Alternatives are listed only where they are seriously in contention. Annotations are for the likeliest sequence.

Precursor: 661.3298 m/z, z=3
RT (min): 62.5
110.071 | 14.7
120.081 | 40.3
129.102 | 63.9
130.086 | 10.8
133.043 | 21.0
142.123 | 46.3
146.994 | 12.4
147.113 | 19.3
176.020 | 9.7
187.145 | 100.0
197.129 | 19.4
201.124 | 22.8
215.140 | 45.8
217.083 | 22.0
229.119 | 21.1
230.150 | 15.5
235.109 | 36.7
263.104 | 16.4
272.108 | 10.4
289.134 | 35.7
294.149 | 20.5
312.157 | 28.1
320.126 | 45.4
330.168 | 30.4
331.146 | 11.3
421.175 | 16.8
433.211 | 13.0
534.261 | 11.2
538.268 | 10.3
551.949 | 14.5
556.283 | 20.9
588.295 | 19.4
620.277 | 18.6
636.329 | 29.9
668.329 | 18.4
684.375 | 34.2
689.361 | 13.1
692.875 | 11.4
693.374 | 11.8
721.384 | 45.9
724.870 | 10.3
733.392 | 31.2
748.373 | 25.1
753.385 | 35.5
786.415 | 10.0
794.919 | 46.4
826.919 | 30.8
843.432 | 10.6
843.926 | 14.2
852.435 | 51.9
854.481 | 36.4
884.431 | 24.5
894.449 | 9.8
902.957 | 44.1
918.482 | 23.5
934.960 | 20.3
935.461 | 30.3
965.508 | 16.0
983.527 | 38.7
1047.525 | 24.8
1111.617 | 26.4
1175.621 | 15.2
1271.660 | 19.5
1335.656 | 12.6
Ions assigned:
ion	m/z
y1 +K	147.113
y2 +M(ox)	294.149
y6	620.277
y7 +K	748.373
y9 +GI	918.482
y10 +E	1047.525
y11 +K	1175.621
y12 +C(cam)	1335.656
y12^2	668.329
y13^2 +L	724.870
y14^2 +G	753.385
y15^2 +F	826.919
y16^2 +D	884.431
y17^2 +T	934.960
b2 +IT	215.140
b3 +D	330.168
b5 +FG	534.261
y1-H2O	129.102
y1-NH3	130.086
y2-CH4SO	230.150
y7-CH4SO	684.375
y9-CH4SO	854.481
y10-CH4SO	983.527
y11-CH4SO	1111.617
y12-CH4SO	1271.660
y12-CH4SO^2	636.329
y13-CH4SO^2	692.875
y14-CH4SO^2	721.384
y15-CH4SO^2	794.919
y16-CH4SO^2	852.435
y17-CH4SO^2	902.957
b2-H2O	197.129
b3-H2O	312.157
a2	187.145
int(DFG)	320.126
int(GLC(cam))	331.146
int(TDFG)	421.175
int(DFGL)	433.211
imm. F	120.081
imm. C(cam)	133.043
y13-CH4SO^2+i	693.374
y17^2+i	935.461
Peptide: ITDFGLC(cam)KEGIKD(-h2o)GATM(ox)K
Match probability: 0.70
Could also be: ITDFGLC(cam)KEGIKDGAT(-h2o)M(ox)K (0.20)
The fragments leave the site open.
Taxon: Homo sapiens

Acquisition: The biological material was derived from Homo sapiens. HA-AKT1 immunoprecipitated from transfected HEK293T cells, SDS-PAGE band excised, trypsin digested; EASY nLC 1200, C18 50 cm column, 180 min gradient; Orbitrap Fusion Lumos DDA with HCD; MaxQuant search. The sample: strain: HEK293T; material: cells; genotype: HA-AKT1 overexpression; time: 48 h post transfection; extract: HA immunoprecipitation, AKT1 gel band. Cleavage enzyme: trypsin. Instrument used: Orbitrap Fusion Lumos. Fragmentation used: HCD.